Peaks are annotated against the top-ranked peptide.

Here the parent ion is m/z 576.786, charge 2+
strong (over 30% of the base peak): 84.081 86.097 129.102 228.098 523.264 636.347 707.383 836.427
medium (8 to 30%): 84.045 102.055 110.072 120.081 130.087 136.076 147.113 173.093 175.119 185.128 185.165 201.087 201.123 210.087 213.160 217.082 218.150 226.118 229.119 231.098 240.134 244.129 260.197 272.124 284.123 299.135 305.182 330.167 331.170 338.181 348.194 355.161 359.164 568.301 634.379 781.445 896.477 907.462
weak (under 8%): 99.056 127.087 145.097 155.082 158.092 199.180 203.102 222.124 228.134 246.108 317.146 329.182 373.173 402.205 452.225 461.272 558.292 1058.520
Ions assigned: [(86.10, "Imm-L/I"), (707.38, "y6+"), (523.26, "y4+"), (836.43, "y7+"), (228.10, "b3-H2O+"), (636.35, "y5+"), (175.12, "y1+"), (907.46, "y8+"), (84.05, "Imm-E-H2O"), (102.06, "Imm-E"), (272.12, "internal AEA"), (299.14, "b4-H2O+"), (136.08, "Imm-Y"), (338.18, "y2+"), (452.23, "y3+"), (246.11, "b3+"), (158.09, "y1-NH3+"), (317.15, "b4+"), (373.17, "internal TAEA")]
Candidate sequences:
* GSTAEAIANYR (99%)
Mods: none
Chemical formula: C48H77N15O18
Calculated mass: 1151.5571 Da
Intensity explained: 39%
Bond coverage: 8 of 10
Source protein: Beta-lactamase (MXAN_2364, Q1D9T9)
Position in protein: 361-371
Observed mass: 1151.557 Da
Residues the ladder does not order: G1-T3

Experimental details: The sample was taken from Myxococcus xanthus DK 1622. Recorded for this sample: strain: DK1622 derivative. Protease: trypsin. Instrument for these spectra: Q Exactive.